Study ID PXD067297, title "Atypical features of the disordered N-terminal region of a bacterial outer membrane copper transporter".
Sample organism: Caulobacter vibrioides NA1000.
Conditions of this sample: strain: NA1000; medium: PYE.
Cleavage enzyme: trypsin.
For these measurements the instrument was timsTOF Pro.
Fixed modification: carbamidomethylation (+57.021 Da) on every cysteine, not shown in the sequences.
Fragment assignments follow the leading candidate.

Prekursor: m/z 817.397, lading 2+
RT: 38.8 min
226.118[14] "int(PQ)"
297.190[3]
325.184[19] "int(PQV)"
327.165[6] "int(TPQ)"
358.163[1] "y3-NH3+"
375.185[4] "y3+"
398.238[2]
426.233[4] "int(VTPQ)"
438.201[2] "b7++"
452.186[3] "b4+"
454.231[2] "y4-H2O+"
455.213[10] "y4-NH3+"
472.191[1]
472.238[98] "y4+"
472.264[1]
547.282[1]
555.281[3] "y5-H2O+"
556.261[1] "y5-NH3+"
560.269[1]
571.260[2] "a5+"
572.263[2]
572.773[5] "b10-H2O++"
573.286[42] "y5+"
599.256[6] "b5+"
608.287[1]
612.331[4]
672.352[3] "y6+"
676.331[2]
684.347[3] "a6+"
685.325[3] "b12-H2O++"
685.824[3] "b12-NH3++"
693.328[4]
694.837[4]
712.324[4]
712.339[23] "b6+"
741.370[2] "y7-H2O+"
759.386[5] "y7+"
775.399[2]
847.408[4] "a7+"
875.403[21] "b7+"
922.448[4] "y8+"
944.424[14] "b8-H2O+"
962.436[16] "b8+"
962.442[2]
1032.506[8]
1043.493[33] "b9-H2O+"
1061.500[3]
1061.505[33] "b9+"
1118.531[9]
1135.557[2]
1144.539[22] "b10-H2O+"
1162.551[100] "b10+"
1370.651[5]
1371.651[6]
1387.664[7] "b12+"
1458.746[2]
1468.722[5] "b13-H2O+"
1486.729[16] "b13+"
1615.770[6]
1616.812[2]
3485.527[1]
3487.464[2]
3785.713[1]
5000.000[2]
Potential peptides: {"HQADFIYSVTPQVE": 0.99}
Chemical formula: C74H108N18O24
Theoretical neutral mass: 1632.7784 Da
Matched intensity: 87%
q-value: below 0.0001
Specificity: one end was not made by the enzyme